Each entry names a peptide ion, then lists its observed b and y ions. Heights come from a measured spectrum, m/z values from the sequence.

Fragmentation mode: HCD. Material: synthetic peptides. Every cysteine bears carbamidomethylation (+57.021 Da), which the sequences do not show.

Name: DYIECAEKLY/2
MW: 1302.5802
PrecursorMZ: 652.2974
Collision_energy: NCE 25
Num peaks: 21
182.0812 91 y1
279.0975 100 b2
295.1652 47 y2
392.1816 42 b3
423.2602 22 y3
456.7102 5 y7++
505.2184 22 b8++
513.2523 29 y8++
521.2242 16 b4
552.3028 12 y4
561.7604 4 b9++
594.7839 2 y9++
623.3399 19 y5
681.2549 8 b5
752.2920 16 b6
783.3705 48 y6
881.3345 43 b7
912.4131 72 y7
1009.4295 29 b8
1025.4972 30 y8
1122.5135 52 b9

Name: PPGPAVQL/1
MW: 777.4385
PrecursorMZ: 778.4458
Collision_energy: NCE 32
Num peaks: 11
195.1128 6 b2
252.1343 13 b3
260.1605 19 y2
349.1870 4 b4
359.2289 8 y3
420.2242 34 b5
519.2925 61 b6
527.3188 30 y5
584.3402 23 y6
647.3511 24 b7
681.3930 100 y7

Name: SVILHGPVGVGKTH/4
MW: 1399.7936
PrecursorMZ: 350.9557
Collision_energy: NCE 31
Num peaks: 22
156.0768 91 y1
187.1077 24 b2
221.6241 11 y4++
257.1244 55 y2
271.1583 8 y5++
299.6690 11 y6++
330.1823 25 y10+++
349.2032 2 y7++
367.8770 9 y11+++
385.2194 9 y3
397.7296 5 y8++
405.5717 4 y12+++
426.2403 23 y9++
442.2408 100 y4
494.7698 36 y10++
541.3093 13 y5
551.3118 7 y11++
598.3307 48 y6
607.3562 4 b6
697.3992 10 y7
794.4519 8 y8
851.4734 16 y9

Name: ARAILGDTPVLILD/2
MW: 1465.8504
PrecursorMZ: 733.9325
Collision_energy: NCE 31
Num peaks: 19
247.1288 48 y2
299.1826 1 b3
360.2129 6 y3
399.7271 5 b8++
412.2667 5 b4
448.2534 29 b9++
473.2970 3 y4
497.7876 52 b10++
525.3508 7 b5
554.3297 60 b11++
582.3722 2 b6
610.8717 18 b12++
669.4182 2 y6
697.3992 20 b7
698.4139 5 y13++
798.4468 32 b8
994.5680 82 b10
1107.6521 100 b11
1220.7361 48 b12

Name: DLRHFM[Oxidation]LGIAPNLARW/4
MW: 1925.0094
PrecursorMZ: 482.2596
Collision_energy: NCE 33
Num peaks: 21
205.0972 2 y1
273.1634 2 y4++
335.1770 4 b5++
361.1983 11 y2
378.7112 17 y6++
385.2194 2 b3
408.6947 23 b6++
432.2354 39 y3
465.2367 14 b7++
493.7475 100 b8++
522.2783 3 b4
545.3195 23 y4
550.2895 32 b9++
585.8080 24 b10++
659.3624 14 y5
669.3467 2 b5
756.4152 4 y6
816.3821 2 b6
986.4877 5 b8
1099.5717 1 b9
1170.6088 2 b10

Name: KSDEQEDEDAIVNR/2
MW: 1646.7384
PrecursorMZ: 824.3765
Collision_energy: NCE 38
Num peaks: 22
175.1190 31 y1
216.1343 10 b2
289.1619 21 y2
331.1612 18 b3
388.2303 25 y3
501.3144 12 y4
572.3515 100 y5
588.2624 3 b5
687.3784 25 y6
717.3050 5 b6
816.4210 43 y7
832.3319 6 b7
931.4479 40 y8
961.3745 2 b8
1060.4906 42 y9
1076.4015 6 b9
1147.4386 6 b10
1188.5491 20 y10
1260.5226 3 b11
1317.5917 18 y11
1432.6187 16 y12
1519.6506 29 y13

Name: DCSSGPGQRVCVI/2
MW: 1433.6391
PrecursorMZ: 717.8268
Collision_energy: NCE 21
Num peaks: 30
132.1019 1 y1
231.1703 16 y2
276.0649 23 b2
363.0969 10 b3
391.2010 22 y3
450.1289 7 b4
464.7553 4 y8++
473.1958 1 b9++
490.2694 6 y4
493.2660 2 y9++
507.1504 10 b5
522.7300 3 b10++
536.7820 4 y10++
580.2980 14 y11++
602.7453 41 b11++
646.3705 16 y5
652.2795 100 b12++
660.3134 4 y12++
661.2246 2 b7
774.4291 4 y6
789.2832 8 b8
831.4506 3 y7
928.5033 29 y8
945.3843 11 b9
985.5248 26 y9
1044.4528 24 b10
1072.5568 15 y10
1159.5889 15 y11
1204.4834 9 b11
1303.5518 1 b12

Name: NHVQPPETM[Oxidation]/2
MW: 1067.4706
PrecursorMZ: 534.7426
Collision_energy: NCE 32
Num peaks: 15
166.0532 80 y1
252.1091 67 b2
267.1009 65 y2
288.6481 1 b5++
337.1745 1 b6++
351.1775 64 b3
396.1435 1 y3
452.2196 3 b8++
479.2361 100 b4
493.1963 13 y4
576.2889 9 b5
590.2490 58 y5
673.3416 2 b6
802.3842 21 b7
903.4319 8 b8

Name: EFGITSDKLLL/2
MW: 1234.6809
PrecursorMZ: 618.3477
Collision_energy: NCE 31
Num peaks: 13
132.1019 45 y1
245.1860 31 y2
277.1183 27 b2
334.1397 68 b3
486.3650 10 y4
548.2715 8 b5
601.3920 8 y5
688.4240 30 y6
789.4716 100 y7
878.4254 14 b8
959.5771 43 y9
991.5095 63 b9
1104.5935 13 b10

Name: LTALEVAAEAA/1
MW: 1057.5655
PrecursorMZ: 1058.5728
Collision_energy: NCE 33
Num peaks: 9
215.1390 36 b2
286.1761 83 b3
399.2602 56 b4
528.3028 100 b5
627.3712 73 b6
698.4083 52 b7
769.4454 46 b8
898.4880 33 b9
969.5251 21 b10

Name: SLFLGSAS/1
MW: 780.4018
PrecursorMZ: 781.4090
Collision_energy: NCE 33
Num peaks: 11
177.0870 7 y2
201.1234 59 b2
264.1190 4 y3
321.1405 4 y4
348.1918 100 b3
434.2245 9 y5
461.2758 5 b4
518.2973 4 b5
581.2930 3 y6
605.3293 3 b6
676.3665 2 b7

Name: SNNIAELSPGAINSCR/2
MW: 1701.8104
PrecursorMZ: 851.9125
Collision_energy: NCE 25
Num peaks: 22
175.1190 1 y1
202.0822 11 b2
316.1252 20 b3
335.1496 1 y2
422.1816 3 y3
429.2092 18 b4
500.2463 8 b5
536.2245 9 y4
629.2889 12 b6
649.3086 6 y5
720.3458 2 y6
742.3730 13 b7
777.3672 4 y7
829.4050 17 b8
874.4200 100 y8
961.4520 70 y9
1054.5164 2 b11
1074.5360 28 y10
1167.6005 1 b12
1203.5786 25 y11
1274.6157 50 y12
1387.6998 4 y13

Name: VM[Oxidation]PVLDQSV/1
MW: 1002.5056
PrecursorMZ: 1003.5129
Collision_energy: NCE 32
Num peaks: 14
205.1183 1 y2
247.1111 98 b2
333.1768 8 y3
344.1638 23 b3
443.2323 50 b4
448.2038 6 y4
556.3163 18 b5
561.2878 10 y5
660.3563 2 y6
671.3433 4 b6
757.4091 100 y7
799.4019 7 b7
886.4339 4 b8
904.4445 1 y8

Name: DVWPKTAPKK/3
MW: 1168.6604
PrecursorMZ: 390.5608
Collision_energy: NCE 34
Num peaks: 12
147.1128 100 y1
186.6339 4 y3++
215.1026 12 b2
275.2078 13 y2
336.7238 8 y6++
372.2605 58 y3
385.2502 47 y7++
443.2976 15 y4
478.2898 16 y8++
544.3453 47 y5
672.4403 24 y6
769.4930 34 y7